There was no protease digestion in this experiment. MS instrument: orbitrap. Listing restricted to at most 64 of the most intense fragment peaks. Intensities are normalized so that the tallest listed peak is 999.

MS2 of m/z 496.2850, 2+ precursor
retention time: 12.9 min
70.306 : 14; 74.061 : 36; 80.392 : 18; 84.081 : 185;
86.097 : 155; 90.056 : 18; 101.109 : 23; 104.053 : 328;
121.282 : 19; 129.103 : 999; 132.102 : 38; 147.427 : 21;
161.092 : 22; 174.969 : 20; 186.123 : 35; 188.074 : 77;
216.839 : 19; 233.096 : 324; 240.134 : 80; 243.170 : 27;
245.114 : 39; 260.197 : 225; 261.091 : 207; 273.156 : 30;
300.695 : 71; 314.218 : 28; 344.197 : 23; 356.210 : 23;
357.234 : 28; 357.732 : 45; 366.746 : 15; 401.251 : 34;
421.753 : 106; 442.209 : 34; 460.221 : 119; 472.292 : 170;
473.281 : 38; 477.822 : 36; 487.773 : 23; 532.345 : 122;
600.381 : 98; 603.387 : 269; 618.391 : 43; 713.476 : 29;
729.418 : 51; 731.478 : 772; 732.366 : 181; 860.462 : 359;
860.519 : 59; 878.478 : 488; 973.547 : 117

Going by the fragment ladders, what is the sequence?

For precursor m/z 496.2850 and charge 2+: neutral mass 990.555 Da.

The y-ion series, read from the C-terminus, with a start of 19.018 (water plus a proton):
y1 132.102: +113.084 = L/I
y2 260.197: +128.095 = K
y(n) 532.345: +272.148 = an unassigned stretch
y(n) 603.387: +71.042 = A
y(n) 731.478: +128.091 = K
y(n) 860.519: +129.041 = E
Remainder from the last y ion to MH+: 131.04 = M

b series from the N-terminal end, starting value H+ (1.007):
b2 261.091: +260.084 = a mass that would fit E + M
b4 460.221: +199.130 = a mass that would fit A + K
b(n) 732.366: +272.145 = an unassigned stretch
b(n) 860.462: +128.096 = K
The whole peptide (MH+ - H2O) lies 113.09 above the last b ion, matching L/I

Sequence with mass gaps: MEKA[gap 272.145]KL. Each L may be isoleucine.

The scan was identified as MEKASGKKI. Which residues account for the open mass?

- SGK: calculated 272.148, observed 272.145
The whole peptide comes to 990.553 Da, against 990.555 measured.

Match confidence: 99%
Fragment assignments: 84.081 [K-NH3 immonium], 86.097 [L/I immonium], 101.109 [K immonium], 104.053 [M immonium], 132.102 [y(1)], 186.123 [int(GK)], 233.096 [a(2)], 243.170 [y(2)-NH3], 260.197 [y(2)], 261.091 [b(2)], 273.156 [int(SGK)], 314.218 [int(GKK)], 357.234 [y(7)-H2O²⁺], 357.732 [y(7)-NH3²⁺], 401.251 [int(SGKK)], 421.753 [y(8)-H2O²⁺], 442.209 [b(4)-H2O], 460.221 [b(4)], 487.773 [p-NH3²⁺], 532.345 [y(5)], 603.387 [y(6)], 713.476 [y(7)-H2O], 731.478 [y(7)], 732.366 [b(7)], 860.462 [b(8)], 860.519 [y(8)]